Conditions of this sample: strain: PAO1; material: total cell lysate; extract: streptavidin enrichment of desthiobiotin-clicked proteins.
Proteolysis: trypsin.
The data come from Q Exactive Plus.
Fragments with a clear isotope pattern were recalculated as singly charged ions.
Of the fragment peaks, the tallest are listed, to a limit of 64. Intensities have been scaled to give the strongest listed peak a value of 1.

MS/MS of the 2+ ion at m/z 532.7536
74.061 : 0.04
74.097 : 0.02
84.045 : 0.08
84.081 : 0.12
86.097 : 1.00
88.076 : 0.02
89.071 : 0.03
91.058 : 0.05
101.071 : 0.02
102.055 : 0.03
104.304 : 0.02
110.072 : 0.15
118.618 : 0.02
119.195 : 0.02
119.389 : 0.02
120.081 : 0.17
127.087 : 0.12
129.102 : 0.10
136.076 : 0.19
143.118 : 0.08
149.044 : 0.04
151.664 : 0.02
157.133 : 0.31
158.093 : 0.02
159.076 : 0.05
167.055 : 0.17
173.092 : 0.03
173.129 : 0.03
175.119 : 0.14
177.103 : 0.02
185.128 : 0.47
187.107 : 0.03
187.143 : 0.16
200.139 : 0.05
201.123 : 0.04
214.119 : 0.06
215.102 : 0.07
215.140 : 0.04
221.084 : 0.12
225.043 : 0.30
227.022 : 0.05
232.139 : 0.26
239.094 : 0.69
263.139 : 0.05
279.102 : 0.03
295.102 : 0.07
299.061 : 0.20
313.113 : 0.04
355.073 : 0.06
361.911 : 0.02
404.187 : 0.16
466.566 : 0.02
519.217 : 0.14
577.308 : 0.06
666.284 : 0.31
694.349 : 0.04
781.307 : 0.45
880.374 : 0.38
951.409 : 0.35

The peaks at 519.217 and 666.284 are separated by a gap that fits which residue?
The separation is 147.067, consistent with phenylalanine (F) at residue mass 147.068.

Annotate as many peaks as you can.
175.119: y1+ +R, 232.139: y2+ +G, 404.187: y4+ +GD, 519.217: y5+ +D, 666.284: y6+ +F, 781.307: y7+ +D, 880.374: y8+ +V, 951.409: y9+ +A, 185.128: b2+ +IA, 158.093: y1-NH3+, 157.133: a2+, 187.107: internal VD-CO, 215.102: internal VD, 86.097: Imm-L/I, 120.081: Imm-F

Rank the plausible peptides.
IAVDFDGDGR
Conf.: high
Runners-up: none

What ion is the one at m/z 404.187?
The peak at m/z 404.187 is assigned to y4+, which represents the last 4 residues (GDGR), charge 1+.

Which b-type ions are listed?
b2.

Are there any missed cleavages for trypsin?
None present.